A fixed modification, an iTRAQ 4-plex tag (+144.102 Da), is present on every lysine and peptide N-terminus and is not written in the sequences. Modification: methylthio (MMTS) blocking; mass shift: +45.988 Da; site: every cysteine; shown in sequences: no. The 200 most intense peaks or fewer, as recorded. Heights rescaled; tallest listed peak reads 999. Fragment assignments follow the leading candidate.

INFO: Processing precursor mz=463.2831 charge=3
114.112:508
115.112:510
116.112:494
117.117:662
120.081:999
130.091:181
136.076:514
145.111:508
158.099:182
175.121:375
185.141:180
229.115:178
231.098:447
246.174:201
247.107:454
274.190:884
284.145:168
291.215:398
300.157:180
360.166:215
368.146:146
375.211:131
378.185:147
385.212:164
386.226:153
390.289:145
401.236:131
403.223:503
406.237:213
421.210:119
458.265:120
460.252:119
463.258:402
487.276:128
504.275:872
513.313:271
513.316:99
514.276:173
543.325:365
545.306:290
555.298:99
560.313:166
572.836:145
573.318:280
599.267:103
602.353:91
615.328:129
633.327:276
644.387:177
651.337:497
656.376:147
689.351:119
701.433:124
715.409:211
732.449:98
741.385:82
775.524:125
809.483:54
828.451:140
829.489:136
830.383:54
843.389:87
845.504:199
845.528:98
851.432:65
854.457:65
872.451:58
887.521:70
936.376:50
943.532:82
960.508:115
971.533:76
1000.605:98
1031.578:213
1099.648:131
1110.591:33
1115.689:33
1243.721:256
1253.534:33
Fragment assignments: 291.22 = y1 +K; 406.24 = y2 +D; 732.45 = y5 +AVR; 845.53 = y6 +I; 1031.58 = y8 +AD; 572.84 = y9 2+ +L; 543.33 = b4; 274.19 = y1-NH3; 545.31 = y3-NH3; 644.39 = y4-NH3; 715.41 = y5-NH3; 943.53 = y7-NH3; 300.16 = int LAD; 114.11 = tag reporter; 115.11 = tag reporter; 116.11 = tag reporter; 117.12 = tag reporter
Best hit: VLADIAVRDK, 99%
Mods: only the fixed ones
Formula: C56[13C]6H110N16[15N]2O17
Calculated mass: 1386.8438 Da
Mass error: -11.8 ppm
Backbone bonds with an ion: 6 of 9
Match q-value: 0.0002
Measured neutral mass: 1386.827 Da
Order taken from the database: A3-D4, A6-R8

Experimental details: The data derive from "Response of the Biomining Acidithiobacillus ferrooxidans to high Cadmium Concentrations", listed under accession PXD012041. The sample analysed here came from Acidithiobacillus ferrooxidans ATCC 53993. Experimental condition: strain: ATCC 53993; material: cells; itraq mix: control (114), adapted to 100 mM CdSO4 (115), 60 min shock in 75 mM CdSO4 (116). Digestion was done with trypsin. The data come from TripleTOF 5600.